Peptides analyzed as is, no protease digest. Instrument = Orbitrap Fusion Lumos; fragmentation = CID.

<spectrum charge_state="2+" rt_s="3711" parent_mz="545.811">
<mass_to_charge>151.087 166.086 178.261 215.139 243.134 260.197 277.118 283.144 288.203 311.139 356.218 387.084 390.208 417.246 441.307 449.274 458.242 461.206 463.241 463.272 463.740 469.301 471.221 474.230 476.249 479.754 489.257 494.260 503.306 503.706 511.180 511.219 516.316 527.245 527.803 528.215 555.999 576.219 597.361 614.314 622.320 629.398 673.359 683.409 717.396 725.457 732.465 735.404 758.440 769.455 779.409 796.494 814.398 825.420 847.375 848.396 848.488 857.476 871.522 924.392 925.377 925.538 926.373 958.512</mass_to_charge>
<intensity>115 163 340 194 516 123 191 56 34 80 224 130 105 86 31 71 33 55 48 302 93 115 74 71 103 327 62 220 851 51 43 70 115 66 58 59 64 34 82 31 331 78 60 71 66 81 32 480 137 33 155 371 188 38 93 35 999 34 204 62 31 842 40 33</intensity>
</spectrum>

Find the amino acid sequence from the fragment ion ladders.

Neutral mass 1089.607 Da (precursor m/z 545.811, 2+).

The y-ion series, read from the C-terminus, with a start of 19.018 (water plus a proton):
y1 166.086: +147.068 = F
y? 494.260: +328.174 = a gap, not read here
y? 622.320: +128.060 = Q
y? 735.404: +113.084 = L/I
y? 848.488: +113.084 = L/I
From the final y ion to the full peptide (MH+): 242.13 = maybe E + L/I, or K + N; order not shown

b ladder as read from the N-terminus, with a proton (1.007) as the base:
b2 243.134: +242.127 = maybe E + L/I, or K + N; order not shown
b3 356.218: +113.084 = L/I
b4 469.301: +113.083 = L/I
b5 597.361: +128.060 = Q
b6 725.457: +128.096 = K
b7 796.494: +71.037 = A
b8 925.538: +129.044 = E
Last b ion to whole peptide (MH+, less water): 147.07 = F

Reading, N- to C-terminus: <242.127>LLQKAEF (unresolved stretches are given as masses). Any L could be I.

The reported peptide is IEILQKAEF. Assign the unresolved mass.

242.127 = IE (calculated 242.127)
Calculated mass 1089.607 Da; observed 1089.607 Da.

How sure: 0.99
Labelled peaks: 848.488: y7, 925.538: b8, 243.134: b2, 735.404: y6, 796.494: b7, 622.320: y5, 463.272: b8++, 356.218: b3, 494.260: y4, 215.139: a2, 277.118: y2-H2O, 166.086: y1, 469.301: b4, 476.249: y4-H2O, 597.361: b5, 725.457: b6, 717.396: y6-H2O, 441.307: a4